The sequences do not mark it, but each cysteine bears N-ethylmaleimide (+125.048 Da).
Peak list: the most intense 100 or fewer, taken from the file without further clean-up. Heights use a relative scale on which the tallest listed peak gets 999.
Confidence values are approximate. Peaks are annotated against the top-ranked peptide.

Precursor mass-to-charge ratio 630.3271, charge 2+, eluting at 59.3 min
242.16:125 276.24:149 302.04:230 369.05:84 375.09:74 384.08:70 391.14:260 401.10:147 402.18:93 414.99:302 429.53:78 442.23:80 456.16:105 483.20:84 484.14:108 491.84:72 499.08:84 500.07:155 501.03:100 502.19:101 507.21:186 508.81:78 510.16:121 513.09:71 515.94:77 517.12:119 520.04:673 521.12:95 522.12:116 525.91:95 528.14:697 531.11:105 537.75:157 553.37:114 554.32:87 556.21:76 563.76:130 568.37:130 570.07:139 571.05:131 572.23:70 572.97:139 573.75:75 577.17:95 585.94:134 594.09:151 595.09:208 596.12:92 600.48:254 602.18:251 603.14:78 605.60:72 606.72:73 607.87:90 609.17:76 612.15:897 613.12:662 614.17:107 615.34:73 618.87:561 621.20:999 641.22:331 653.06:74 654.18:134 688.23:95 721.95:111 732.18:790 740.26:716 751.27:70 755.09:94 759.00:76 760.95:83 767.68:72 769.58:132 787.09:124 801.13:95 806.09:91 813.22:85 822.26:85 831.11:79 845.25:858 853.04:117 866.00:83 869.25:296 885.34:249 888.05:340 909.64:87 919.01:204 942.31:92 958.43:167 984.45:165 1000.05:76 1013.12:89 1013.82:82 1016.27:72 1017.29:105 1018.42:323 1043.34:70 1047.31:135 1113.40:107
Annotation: 302.04 (b3), 391.14 (y3), 414.99 (b4), 510.16 (b5-H2O), 520.04 (y4), 521.12 (y4 iso1), 528.14 (b5), 602.18 (y5-NH3), 603.14 (y5-NH3 iso1), 618.87 (y5), 621.20 (p-H2O^2+), 641.22 (b6), 732.18 (y6), 740.26 (b7), 845.25 (y7), 869.25 (b8), 958.43 (y8), 984.45 (b9)
Sequence: DGEILLVEN(+0.98)TR
Est. probability: 0.99
Mods: deamidation on N9 | Molecular formula: C53H90N14O21 | Share of listed intensity explained: 42% | Order taken from the database: D1-E3, T10-R11

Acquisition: The enzyme used for digestion was trypsin. Fragmentation: CID; instrument: Orbitrap Fusion Lumos. Fragment tolerance: 0.5 m/z.